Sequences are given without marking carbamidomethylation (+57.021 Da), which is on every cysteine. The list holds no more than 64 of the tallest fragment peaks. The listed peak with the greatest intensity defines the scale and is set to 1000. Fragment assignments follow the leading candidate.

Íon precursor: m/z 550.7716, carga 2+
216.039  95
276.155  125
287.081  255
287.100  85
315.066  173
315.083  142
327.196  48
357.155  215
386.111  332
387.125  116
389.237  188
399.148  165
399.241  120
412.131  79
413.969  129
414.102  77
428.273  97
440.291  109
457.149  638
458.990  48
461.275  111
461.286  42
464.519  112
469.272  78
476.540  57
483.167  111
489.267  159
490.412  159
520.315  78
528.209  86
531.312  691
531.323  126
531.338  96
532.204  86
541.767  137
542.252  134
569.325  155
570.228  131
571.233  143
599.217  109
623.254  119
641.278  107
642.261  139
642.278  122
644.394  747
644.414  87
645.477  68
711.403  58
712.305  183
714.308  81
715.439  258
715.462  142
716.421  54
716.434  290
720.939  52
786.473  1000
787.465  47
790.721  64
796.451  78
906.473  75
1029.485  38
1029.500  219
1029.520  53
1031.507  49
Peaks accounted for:
m/z 276.155: y2 +EK
m/z 389.237: y3 +L
m/z 531.312: y5 +AA
m/z 644.394: y6 +L
m/z 715.439: y7 +A
m/z 786.473: y8 +A
m/z 1029.500: y9 +Y(ph)
m/z 386.111: b3 +AY(ph)A
m/z 457.149: b4 +A
m/z 570.228: b5 +L
m/z 641.278: b6 +A
m/z 712.305: b7 +A
m/z 623.254: b6-H2O
m/z 287.081: a2
m/z 541.767: prec-H2O++
m/z 542.252: prec-NH3++
m/z 216.039: imm(Y(ph))
Best match: AY(ph)AALAALEK [0.99]
PTMs: phosphorylation on Y2; Elemental formula: C47H78N11O17P; Calculated mass: 1099.5315 Da; Share of listed intensity explained: 53%; Bonds covered: 8 of 9; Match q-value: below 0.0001; Protein match: Interleukin enhancer-binding factor 3 (ILF3, Q12906); Taxon: Homo sapiens

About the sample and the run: Sample origin: Homo sapiens. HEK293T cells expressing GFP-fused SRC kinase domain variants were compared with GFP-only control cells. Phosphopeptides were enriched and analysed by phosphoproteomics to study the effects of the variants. Experimental condition: strain: HEK293T; material: cell lysate; extract: TiO2 phosphopeptide enrichment. Digested with trypsin.